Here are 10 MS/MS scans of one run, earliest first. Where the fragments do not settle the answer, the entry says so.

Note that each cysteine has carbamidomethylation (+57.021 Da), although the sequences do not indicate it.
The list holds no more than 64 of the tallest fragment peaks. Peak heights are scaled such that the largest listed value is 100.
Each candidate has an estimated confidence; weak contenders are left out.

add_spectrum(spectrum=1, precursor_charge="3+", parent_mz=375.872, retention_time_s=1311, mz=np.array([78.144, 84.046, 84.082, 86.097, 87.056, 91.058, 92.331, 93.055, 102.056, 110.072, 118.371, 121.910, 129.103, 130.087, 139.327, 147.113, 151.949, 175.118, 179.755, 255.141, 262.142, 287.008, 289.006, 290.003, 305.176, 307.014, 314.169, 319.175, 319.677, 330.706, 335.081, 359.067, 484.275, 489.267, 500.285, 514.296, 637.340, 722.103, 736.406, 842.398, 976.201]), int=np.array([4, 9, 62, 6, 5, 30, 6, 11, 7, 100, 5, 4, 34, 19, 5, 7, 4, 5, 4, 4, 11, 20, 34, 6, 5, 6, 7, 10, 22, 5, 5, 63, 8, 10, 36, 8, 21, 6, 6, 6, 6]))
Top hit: RLTEHVQDK, 75%
Fragment ions:
- imm E-H2O, 84.05
- imm K-NH3, 84.08
- imm L/I, 86.10
- imm E, 102.06
- imm H, 110.07
- y1-H2O, 129.10
- y1-NH3, 130.09
- y1, 147.11
- y2, 262.14
- b5 2+, 319.18
- y4, 489.27
- b4, 500.29
- b5, 637.34
- b6, 736.41

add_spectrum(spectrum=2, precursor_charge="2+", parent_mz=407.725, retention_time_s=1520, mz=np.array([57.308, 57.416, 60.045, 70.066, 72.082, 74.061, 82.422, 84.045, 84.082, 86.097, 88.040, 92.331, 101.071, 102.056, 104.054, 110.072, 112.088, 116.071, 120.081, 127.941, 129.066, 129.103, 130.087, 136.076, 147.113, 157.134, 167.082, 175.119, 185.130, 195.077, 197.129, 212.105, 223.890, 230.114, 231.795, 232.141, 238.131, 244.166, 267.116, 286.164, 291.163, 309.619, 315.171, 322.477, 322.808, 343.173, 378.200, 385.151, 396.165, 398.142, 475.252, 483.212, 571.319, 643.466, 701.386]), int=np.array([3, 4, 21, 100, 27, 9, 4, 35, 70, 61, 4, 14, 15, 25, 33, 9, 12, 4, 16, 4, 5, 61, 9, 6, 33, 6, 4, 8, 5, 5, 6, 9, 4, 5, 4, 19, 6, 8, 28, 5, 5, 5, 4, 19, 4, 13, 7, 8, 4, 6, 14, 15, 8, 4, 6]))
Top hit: none found

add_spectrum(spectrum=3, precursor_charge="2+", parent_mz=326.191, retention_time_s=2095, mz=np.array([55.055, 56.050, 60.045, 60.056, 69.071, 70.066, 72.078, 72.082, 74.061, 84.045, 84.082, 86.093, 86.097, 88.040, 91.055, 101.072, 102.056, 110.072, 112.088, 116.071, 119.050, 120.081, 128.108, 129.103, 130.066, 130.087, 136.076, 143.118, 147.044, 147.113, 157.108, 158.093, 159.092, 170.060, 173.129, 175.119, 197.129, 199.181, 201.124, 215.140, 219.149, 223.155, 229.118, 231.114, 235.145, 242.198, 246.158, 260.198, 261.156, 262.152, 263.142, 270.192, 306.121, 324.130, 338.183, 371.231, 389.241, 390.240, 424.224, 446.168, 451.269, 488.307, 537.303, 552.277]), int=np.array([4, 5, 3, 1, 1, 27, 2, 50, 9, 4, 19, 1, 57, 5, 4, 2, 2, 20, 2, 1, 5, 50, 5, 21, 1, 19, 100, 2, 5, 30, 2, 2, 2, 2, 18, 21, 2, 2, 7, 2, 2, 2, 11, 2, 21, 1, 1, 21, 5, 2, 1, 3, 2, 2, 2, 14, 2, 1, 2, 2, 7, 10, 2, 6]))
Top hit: no reliable match

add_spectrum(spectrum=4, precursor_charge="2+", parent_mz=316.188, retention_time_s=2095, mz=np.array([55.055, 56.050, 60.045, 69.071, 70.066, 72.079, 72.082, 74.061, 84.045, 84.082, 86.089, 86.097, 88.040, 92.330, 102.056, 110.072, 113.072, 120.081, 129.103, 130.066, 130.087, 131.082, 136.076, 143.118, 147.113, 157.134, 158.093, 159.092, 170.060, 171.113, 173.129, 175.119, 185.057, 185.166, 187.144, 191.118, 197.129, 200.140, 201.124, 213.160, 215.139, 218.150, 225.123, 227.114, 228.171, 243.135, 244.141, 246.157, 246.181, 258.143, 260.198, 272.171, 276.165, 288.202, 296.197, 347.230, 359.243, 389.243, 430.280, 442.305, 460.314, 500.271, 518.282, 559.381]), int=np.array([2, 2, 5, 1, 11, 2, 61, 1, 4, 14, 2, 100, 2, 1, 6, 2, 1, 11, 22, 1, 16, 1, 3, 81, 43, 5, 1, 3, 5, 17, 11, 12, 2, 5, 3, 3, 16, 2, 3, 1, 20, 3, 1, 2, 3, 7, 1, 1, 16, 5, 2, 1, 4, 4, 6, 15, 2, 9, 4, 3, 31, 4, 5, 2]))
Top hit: no peptide assigned

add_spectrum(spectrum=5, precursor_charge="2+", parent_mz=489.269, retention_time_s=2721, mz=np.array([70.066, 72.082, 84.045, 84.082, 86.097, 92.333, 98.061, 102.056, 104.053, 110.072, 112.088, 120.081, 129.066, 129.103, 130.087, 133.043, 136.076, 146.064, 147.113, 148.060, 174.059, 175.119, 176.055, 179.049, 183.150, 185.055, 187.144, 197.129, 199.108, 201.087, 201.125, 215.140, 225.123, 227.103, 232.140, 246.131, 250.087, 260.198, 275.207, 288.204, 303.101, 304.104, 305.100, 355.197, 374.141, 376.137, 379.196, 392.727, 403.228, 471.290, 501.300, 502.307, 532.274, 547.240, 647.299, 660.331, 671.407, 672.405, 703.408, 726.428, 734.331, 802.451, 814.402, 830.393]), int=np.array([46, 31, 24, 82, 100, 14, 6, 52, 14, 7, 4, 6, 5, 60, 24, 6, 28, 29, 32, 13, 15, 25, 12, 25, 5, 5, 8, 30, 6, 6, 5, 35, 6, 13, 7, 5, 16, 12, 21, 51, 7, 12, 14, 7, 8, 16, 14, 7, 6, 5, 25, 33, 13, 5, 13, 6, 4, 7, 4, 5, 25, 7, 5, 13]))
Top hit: not identified

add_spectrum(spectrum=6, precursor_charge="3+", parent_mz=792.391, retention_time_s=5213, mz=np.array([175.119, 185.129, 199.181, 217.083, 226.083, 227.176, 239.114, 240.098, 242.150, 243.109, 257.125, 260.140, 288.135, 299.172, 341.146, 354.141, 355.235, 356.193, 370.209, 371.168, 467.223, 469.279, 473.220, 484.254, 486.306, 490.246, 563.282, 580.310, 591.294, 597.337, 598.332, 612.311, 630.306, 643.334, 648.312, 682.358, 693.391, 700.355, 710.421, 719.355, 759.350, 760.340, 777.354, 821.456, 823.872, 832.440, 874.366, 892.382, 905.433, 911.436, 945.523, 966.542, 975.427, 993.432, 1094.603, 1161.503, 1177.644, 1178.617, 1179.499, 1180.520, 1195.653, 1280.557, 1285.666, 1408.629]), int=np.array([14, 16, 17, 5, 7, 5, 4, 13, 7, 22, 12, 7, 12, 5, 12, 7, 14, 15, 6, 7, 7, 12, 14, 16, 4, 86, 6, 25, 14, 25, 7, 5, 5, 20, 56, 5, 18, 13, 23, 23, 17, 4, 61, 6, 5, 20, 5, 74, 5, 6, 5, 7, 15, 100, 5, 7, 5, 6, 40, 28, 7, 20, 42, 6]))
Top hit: unassigned
A peptide near this m/z would explain some peaks: IANPDQLLTQDVEK (2+, m/z 792.42): b2 185.13, b3 299.17, y6 719.36, y7 832.44, y8 945.52, y11 1285.67

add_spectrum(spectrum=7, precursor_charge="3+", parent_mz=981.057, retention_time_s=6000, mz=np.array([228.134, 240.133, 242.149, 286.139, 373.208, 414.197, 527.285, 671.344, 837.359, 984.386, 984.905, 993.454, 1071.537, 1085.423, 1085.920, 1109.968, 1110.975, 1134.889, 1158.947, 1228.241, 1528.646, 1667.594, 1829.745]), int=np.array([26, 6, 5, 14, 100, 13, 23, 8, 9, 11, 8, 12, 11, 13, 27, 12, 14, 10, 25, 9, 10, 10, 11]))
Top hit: unassigned

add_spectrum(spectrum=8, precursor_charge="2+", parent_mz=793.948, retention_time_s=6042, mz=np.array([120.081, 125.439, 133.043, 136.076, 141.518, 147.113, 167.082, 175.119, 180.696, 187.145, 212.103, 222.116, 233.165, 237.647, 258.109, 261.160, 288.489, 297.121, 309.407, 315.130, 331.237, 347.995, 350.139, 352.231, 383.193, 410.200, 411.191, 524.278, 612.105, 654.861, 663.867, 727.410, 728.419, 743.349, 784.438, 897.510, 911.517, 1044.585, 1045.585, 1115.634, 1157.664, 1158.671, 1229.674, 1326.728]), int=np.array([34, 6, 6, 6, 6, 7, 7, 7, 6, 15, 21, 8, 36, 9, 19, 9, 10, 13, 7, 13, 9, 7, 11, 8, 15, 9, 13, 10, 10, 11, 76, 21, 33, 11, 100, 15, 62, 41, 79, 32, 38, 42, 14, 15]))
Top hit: FIPNTDDQIIVALK, 80%
Fragment ions:
- imm F, 120.08
- y1, 147.11
- a2, 233.17
- b2, 261.16
- y3, 331.24
- y12-H2O 2+, 654.86
- y12 2+, 663.87
- y10, 1115.63
- y11, 1229.67
- y12, 1326.73

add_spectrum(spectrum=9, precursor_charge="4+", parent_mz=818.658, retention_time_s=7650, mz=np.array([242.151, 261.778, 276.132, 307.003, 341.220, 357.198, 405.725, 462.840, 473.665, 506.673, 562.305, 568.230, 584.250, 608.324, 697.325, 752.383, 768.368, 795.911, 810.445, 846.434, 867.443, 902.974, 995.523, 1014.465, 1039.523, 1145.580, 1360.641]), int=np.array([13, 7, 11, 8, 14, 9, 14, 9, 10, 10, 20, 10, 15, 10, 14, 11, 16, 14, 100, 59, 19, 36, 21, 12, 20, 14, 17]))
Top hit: unidentified

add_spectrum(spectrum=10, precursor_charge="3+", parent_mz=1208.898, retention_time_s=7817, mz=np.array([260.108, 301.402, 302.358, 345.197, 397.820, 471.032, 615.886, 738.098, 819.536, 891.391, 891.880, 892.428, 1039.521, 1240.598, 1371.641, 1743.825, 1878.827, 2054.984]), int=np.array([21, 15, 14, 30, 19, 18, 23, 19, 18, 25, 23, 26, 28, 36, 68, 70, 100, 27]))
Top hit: no reliable match

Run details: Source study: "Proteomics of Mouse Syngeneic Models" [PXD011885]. Sample: Mus musculus. Ten commonly used mouse syngeneic tumor models were characterised by proteomics, alongside genomics and transcriptomics, to compare them with human tumors for immuno-oncology model selection. Cells grown in vitro and tumors grown in immunocompetent strain-matched mice were split into membrane-enriched and soluble fractions. These runs are membrane fractions, one per model. Digestion protease: trypsin. The fragmentation method was HCD, and the measurements were made on Q Exactive.